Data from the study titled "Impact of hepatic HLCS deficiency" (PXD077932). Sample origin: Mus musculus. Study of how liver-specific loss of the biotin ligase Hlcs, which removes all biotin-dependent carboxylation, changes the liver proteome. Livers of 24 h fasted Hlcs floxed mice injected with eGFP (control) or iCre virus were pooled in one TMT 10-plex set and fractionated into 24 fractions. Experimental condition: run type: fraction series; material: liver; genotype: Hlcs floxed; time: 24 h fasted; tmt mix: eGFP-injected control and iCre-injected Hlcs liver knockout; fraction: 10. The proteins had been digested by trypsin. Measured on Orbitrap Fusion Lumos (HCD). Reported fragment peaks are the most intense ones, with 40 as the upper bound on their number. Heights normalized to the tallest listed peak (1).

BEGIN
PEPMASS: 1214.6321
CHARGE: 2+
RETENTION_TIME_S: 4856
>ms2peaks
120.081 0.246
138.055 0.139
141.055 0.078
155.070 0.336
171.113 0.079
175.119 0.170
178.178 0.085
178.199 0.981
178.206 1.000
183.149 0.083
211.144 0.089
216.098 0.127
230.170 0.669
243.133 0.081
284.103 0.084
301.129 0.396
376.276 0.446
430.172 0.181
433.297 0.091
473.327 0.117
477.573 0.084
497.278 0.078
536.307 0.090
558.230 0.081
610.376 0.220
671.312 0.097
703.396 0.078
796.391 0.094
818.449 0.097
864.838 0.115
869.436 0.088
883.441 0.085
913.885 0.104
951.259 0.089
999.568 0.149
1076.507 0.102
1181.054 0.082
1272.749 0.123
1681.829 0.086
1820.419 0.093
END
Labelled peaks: 376.276 [y1+ +K[+229.1629]], 610.376 [y3+ +SF], 999.568 [y6+ +LFE], 301.129 [b2+ +YH], 430.172 [b3+ +E], 558.230 [b4+ +Q], 671.312 [b5+ +L], 120.081 [Imm-F], 230.170 [whole tag]
Likeliest peptide: YHEQLSTQSLIELFESFK[+229.1629] - probable
Formula: C109[13C]4H171N24[15N]O34 | Theoretical neutral mass: 2427.2525 Da | Precursor error: -1.2 ppm | Bonds covered: 7 of 17 | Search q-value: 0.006 | Measured neutral mass: 2427.250 Da | Order not shown by the fragments: Y1-H2, S6-E12, L13-E15, S16-F17